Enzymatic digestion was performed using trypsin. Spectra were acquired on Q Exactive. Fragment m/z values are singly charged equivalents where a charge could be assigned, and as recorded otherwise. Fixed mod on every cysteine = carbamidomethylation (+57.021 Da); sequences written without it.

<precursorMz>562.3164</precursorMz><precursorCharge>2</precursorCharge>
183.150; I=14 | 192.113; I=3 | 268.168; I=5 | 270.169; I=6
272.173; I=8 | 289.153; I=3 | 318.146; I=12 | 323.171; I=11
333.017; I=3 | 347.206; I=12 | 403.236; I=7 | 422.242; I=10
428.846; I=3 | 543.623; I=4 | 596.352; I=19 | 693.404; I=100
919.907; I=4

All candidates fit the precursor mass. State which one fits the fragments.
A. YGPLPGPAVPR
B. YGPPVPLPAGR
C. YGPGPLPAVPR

The answer is A, YGPLPGPAVPR.

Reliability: 0.99
Assigned peaks:
* 268.168 = GPL internal
* 270.169 = y5++
* 272.173 = y2
* 318.146 = b3
* 323.171 = PGPA internal
* 347.206 = y7++
* 422.242 = PGPAV internal
* 596.352 = y6
* 693.404 = y7